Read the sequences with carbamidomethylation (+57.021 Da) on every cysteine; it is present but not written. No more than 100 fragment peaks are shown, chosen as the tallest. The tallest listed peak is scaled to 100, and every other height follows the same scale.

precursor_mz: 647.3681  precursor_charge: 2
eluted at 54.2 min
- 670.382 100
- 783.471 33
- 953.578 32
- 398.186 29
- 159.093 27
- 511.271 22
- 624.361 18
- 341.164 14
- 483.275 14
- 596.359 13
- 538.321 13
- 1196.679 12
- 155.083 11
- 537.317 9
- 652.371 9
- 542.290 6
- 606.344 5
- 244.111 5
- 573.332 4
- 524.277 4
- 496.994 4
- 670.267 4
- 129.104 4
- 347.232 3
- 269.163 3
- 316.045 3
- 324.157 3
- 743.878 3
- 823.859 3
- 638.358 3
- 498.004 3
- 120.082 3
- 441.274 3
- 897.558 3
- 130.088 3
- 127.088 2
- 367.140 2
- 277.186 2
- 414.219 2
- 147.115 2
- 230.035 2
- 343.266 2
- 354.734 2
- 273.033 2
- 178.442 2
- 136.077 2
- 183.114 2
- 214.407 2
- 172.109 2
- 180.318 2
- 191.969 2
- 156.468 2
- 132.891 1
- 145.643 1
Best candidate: PGWGILPPESIK, probability 99%
PTMs: none | Theoretical neutral mass: 1292.7129 Da | Precursor mass error: +6.8 ppm | Backbone bonds with an ion: 9 of 11 | Species: Homo sapiens | Observed mass: 1292.722 Da
Annotated peaks:
147.115 y1 +K
347.232 y3 +SI
573.332 y5 +PE
670.382 y6 +P
783.471 y7 +L
953.578 y9 +GI
1196.679 y11 +GW
155.083 b2 +PG
341.164 b3 +W
398.186 b4 +G
511.271 b5 +I
624.361 b6 +L
129.104 y1-H2O
130.088 y1-NH3
652.371 y6-H2O
606.344 b6-H2O
127.088 a2
483.275 a5
596.359 a6
244.111 int(GW)
324.157 int(PPE)
414.219 int(GWGI)
524.277 int(PPESI)
159.093 immonium W

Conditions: Sample: Homo sapiens. Fragmentation = HCD.